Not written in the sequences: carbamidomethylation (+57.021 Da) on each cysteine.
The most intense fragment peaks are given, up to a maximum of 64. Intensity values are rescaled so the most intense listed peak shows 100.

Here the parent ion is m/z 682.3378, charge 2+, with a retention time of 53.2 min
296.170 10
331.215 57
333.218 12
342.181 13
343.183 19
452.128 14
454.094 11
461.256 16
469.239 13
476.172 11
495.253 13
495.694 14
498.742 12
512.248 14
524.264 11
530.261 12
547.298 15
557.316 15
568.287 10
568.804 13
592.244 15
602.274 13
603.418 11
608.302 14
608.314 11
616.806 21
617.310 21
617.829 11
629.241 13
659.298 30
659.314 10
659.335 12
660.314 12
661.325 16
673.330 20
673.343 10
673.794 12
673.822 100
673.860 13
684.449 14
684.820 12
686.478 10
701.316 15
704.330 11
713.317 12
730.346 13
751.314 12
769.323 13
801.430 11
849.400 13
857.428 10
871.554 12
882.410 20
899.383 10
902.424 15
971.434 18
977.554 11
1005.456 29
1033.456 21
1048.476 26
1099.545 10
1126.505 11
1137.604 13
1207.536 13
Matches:
1) MPLFQAETDRR, probability 0.98
PTMs: none; Formula: C58H94N18O18S; Theoretical neutral mass: 1362.6714 Da; Error: -7.6 ppm; Stretches of unproven order: F4-Q5, A6-E7, T8-D9
Assigned peaks: {"parent-NH3++": 673.822, "y2": 331.215, "y8-NH3": 1005.456, "b9": 1033.456, "y10++": 616.806, "b5": 617.310, "y4": 547.298, "y6-NH3": 730.346, "b3": 342.181, "y4-NH3": 530.261, "y10-NH3++": 608.314, "y5-NH3": 659.314, "parent-H2O++": 673.343, "y7-H2O": 857.428, "y9++": 568.287}

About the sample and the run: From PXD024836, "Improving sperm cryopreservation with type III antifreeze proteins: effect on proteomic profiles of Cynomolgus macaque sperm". Experimental condition: organism: Macaca fascicularis; material: sperm. Digestion of the proteins employed trypsin. Instrument used: timsTOF Pro.